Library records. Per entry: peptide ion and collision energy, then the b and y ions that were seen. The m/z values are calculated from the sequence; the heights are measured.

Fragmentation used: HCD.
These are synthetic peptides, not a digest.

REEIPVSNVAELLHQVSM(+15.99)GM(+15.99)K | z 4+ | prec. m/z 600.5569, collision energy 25
BEGIN PEAKS
688.339|100 "y12²⁺"
528.278|73 "b4"
313.169|48 "b5²⁺"
838.411|36 "y15²⁺"
724.399|26 "b6"
925.474|20 "b8"
652.820|20 "y11²⁺"
737.873|19 "y13²⁺"
512.775|17 "b9²⁺"
794.895|16 "y14²⁺"
624.650|15 "y17³⁺"
625.330|11 "b5"
415.194|9 "b3"
362.703|9 "b6²⁺"
406.219|8 "b7²⁺"
588.299|7 "y10²⁺"
811.431|7 "b7"
463.241|6 "b8²⁺"
531.757|4 "y9²⁺"
559.276|4 "y15³⁺"
887.945|3 "y16²⁺"
475.215|3 "y8²⁺"
492.251|3 "y13³⁺"
794.428|3 "b14²⁺"
592.299|3 "y16³⁺"
585.237|3 "y5"
936.471|2 "y17²⁺"
548.293|2 "b10²⁺"
949.423|2 "y8"
147.113|2 "y1"
684.305|1 "y6"
264.642|1 "b4²⁺"
669.357|1 "b12²⁺"
351.170|1 "y3"
459.228|1 "y12³⁺"
END PEAKS

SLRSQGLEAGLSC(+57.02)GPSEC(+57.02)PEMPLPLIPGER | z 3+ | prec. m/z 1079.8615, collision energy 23
BEGIN PEAKS
458.236|100 "y4"
991.594|36 "y9"
781.457|30 "y7"
1348.729|15 "y12"
674.868|11 "y12²⁺"
945.428|10 "b18²⁺"
1112.606|10 "b11"
571.320|9 "y5"
1123.996|8 "b21²⁺"
391.232|8 "y7²⁺"
871.463|8 "b8"
942.500|6 "b9"
1058.475|6 "b20²⁺"
572.315|6 "b5"
754.884|6 "y13²⁺"
742.421|5 "b7"
1229.064|5 "b23²⁺"
1122.634|5 "y10"
865.412|4 "b17²⁺"
1199.638|4 "b12"
1390.674|4 "b26²⁺"
496.300|4 "y9²⁺"
939.958|4 "y17²⁺"
1359.669|4 "b13"
1063.489|3 "y19²⁺"
911.447|3 "y16²⁺"
561.821|3 "y10²⁺"
1416.690|3 "b14"
1508.760|3 "y13"
999.522|3 "b10"
357.224|3 "b3"
175.119|2 "y1"
1334.132|2 "b25²⁺"
894.541|2 "y8"
1019.973|2 "y18²⁺"
800.891|2 "b16²⁺"
361.183|2 "y3"
1889.848|1 "b18"
1729.817|1 "b17"
1148.542|1 "y21²⁺"
1251.677|1 "y11"
1172.522|1 "b22²⁺"
556.807|1 "b11²⁺"
629.337|1 "b6"
708.849|1 "b14²⁺"
600.323|1 "b12²⁺"
500.265|1 "b10²⁺"
684.404|1 "y6"
1277.590|1 "b24²⁺"
1184.061|1 "y22²⁺"
444.257|1 "b4"
1600.775|1 "b16"
1821.887|1 "y16"
757.375|1 "b15²⁺"
201.123|1 "b2"
304.162|1 "y2"
END PEAKS

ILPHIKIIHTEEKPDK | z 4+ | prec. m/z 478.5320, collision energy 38
BEGIN PEAKS
359.193|100 "y3"
147.113|81 "y1"
529.967|69 "y13³⁺"
846.420|63 "y7"
562.318|53 "y14³⁺"
669.375|47 "y11²⁺"
983.479|42 "y8"
725.917|39 "y12²⁺"
227.175|29 "b2"
745.373|28 "y6"
492.243|26 "y8²⁺"
487.287|25 "y4"
794.446|24 "y13²⁺"
262.140|22 "y2"
1096.563|20 "y9"
605.327|16 "y10²⁺"
616.330|12 "y5"
423.714|11 "y7²⁺"
END PEAKS

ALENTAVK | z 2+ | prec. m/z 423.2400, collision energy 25
BEGIN PEAKS
661.352|100 "y6"
185.128|28 "b2"
532.309|14 "y5"
387.721|13 "y7²⁺"
147.113|9 "y1"
774.436|6 "y7"
317.218|4 "y3"
246.181|4 "y2"
418.266|2 "y4"
314.171|1 "b3"
600.299|1 "b6"
529.262|1 "b5"
END PEAKS

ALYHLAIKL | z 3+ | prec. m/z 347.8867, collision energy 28
BEGIN PEAKS
347.734|100 "y6²⁺"
260.197|74 "y2"
429.266|71 "y7²⁺"
485.251|63 "b4"
598.335|61 "b5"
557.402|42 "y5"
132.102|34 "y1"
444.318|34 "y4"
185.128|27 "b2"
694.461|19 "y6"
373.281|16 "y3"
485.808|13 "y8²⁺"
857.524|5 "y7"
669.372|2 "b6"
243.129|1 "b4²⁺"
279.205|1 "y5²⁺"
299.671|1 "b5²⁺"
END PEAKS

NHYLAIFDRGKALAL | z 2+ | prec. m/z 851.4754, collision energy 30
BEGIN PEAKS
252.109|100 "b2"
415.172|73 "b3"
1287.778|49 "y12"
1450.842|43 "y13"
785.928|32 "b14²⁺"
1103.657|30 "y10"
1174.694|29 "y11"
528.257|26 "b4"
990.573|24 "y9"
693.867|23 "b12²⁺"
599.294|21 "b5"
750.410|18 "b13²⁺"
728.478|15 "y7"
END PEAKS